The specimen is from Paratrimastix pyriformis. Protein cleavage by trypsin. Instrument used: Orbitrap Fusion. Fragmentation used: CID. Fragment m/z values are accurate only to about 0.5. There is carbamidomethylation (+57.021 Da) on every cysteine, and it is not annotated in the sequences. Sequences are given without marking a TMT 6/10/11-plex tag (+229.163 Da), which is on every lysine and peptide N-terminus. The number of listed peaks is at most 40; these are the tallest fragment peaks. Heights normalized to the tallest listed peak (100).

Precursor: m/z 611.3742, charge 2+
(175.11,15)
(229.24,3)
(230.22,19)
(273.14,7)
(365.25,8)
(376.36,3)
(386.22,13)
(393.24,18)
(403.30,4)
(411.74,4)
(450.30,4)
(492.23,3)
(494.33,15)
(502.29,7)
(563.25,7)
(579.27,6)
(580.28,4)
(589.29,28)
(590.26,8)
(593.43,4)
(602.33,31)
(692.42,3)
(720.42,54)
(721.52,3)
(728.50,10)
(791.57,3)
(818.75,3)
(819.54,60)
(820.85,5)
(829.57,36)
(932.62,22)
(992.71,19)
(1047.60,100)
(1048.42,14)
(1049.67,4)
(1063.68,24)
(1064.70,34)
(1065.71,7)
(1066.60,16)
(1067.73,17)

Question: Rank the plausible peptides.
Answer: YTLLVLDR
Confidence in the match: near certain, 99%

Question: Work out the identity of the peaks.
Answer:
| m/z | ion |
|---|---|
| 175.11 | y1 |
| 273.14 | y2-NH3 |
| 365.25 | a1 |
| 386.22 | y3-NH3 |
| 393.24 | b1 |
| 403.30 | y3 |
| 494.33 | b2 |
| 502.29 | y4 |
| 579.27 | a3 |
| 589.29 | b3-H2O |
| 590.26 | b3-H2O iso1 |
| 602.33 | parent-H2O++ |
| 692.42 | a4 |
| 720.42 | b4 |
| 721.52 | b4 iso1 |
| 728.50 | y6 |
| 791.57 | a5 |
| 819.54 | b5 |
| 829.57 | y7 |
| 932.62 | b6 |
| 1047.60 | b7 |
| 1048.42 | b7 iso1 |

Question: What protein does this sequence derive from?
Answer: Uncharacterized protein (PAPYR_829, A0ABQ8UW42), residues 296 to 303.

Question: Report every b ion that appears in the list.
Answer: b1, b2, b4, b5, b6 and b7.

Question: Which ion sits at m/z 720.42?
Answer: m/z 720.42 is b4: the first 4 residues (YTLL), charge 1+.

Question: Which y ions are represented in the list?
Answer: y1, y3, y4, y6 and y7.